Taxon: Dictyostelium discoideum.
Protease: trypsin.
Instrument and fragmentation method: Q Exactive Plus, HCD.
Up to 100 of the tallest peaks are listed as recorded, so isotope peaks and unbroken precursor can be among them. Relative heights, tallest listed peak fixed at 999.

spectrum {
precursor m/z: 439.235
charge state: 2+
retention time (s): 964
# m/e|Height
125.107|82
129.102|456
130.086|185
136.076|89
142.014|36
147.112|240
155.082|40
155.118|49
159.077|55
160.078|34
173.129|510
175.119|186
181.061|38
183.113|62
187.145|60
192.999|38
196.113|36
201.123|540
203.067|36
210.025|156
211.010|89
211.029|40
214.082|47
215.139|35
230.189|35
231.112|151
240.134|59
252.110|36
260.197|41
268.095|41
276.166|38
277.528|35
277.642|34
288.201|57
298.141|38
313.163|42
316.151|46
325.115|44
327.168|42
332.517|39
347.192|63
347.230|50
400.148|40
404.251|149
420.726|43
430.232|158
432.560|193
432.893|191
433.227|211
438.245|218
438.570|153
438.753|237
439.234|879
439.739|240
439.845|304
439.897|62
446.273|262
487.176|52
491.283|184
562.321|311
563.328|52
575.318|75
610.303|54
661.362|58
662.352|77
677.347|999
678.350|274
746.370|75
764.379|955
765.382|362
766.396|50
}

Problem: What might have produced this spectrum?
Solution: LSDASGSLK
Conf.: confident

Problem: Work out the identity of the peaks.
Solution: 677.347 y7; 764.379 y8; 439.234 prec^2; 201.123 b2; 173.129 a2; 129.102 y1-H2O; 765.382 y8+i; 562.321 y6; 678.350 y7+i; 439.739 prec^2+i; 147.112 y1; 130.086 y1-NH3; 491.283 y5; 430.232 prec-H2O^2; 404.251 y4; 746.370 y8-H2O; 183.113 b2-H2O; 159.077 internal-AS; 563.328 y6+i; 347.230 y3; 316.151 b3; 260.197 y2; 298.141 b3-H2O; 203.067 internal-SD

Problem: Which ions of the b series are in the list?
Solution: b2 and b3.

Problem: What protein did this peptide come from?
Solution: Severin (sevA, P10733), residues 273 to 281.

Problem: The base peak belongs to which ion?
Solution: The ion at m/z 677.347 is y7, corresponding to the last 7 residues (DASGSLK), charge 1+.

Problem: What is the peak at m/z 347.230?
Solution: m/z 347.230 is y3: the last 3 residues (SLK), charge 1+.